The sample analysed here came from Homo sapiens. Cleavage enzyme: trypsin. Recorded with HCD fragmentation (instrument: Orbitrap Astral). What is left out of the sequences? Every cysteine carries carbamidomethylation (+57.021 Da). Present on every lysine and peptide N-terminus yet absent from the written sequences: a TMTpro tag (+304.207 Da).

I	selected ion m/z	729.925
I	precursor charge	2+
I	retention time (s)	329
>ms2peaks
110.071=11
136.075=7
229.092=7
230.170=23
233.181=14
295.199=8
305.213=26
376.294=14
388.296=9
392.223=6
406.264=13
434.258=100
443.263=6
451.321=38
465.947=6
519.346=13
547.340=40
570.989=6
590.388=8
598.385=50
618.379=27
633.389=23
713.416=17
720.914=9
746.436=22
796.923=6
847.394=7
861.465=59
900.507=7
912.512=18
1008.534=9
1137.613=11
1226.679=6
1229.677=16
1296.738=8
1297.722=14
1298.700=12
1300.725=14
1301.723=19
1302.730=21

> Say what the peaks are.
intact tag	305.213
a1	406.264
b1	434.258
y1	451.321
a2	519.346
b2	547.340
a3	590.388
y2	598.385
b3	618.379
y3	713.416
b4	746.436
b5	861.465
y5	912.512
b6	1008.534

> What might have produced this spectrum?
EIAQDFK (secure, 99%)

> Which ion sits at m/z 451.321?
Assignment for m/z 451.321: y1, i.e. the last residue (K), charge 1+.